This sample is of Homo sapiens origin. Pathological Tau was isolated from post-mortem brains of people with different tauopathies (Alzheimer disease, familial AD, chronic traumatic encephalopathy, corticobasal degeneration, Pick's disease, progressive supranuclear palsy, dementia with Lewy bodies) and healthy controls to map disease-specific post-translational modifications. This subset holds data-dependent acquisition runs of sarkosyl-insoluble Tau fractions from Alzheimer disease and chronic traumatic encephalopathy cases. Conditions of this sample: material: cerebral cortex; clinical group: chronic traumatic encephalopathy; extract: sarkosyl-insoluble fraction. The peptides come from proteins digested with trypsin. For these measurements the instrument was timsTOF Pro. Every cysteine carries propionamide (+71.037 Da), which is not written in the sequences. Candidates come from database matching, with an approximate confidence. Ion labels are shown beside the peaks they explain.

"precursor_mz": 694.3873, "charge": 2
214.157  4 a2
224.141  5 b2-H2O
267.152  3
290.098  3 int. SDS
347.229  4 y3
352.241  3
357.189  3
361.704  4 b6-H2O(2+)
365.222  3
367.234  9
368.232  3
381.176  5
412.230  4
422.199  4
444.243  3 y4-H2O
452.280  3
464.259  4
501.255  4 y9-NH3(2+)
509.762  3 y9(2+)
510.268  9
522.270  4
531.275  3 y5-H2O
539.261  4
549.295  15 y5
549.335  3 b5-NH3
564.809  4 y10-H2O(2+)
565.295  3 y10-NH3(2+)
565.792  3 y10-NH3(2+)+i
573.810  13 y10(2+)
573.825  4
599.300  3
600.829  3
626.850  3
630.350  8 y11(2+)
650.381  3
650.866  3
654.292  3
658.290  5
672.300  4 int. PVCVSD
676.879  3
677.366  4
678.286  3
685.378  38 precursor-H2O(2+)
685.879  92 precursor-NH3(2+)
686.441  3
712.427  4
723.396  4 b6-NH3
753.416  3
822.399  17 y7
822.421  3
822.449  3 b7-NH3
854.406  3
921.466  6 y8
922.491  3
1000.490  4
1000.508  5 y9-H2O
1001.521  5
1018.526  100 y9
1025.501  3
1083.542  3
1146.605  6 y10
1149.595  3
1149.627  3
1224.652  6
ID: QLKPVCVSDSLK (near certain)
Modified residues: only the fixed ones
Calculated mass: 1386.7541 Da
Precursor error: +4.3 ppm
Bonds covered: 7 of 11
Organism: Homo sapiens
Neutral mass: 1386.760 Da
Peptide ends: one end was not made by the enzyme
Order taken from the database: C6-V7, S8-D9, S10-K12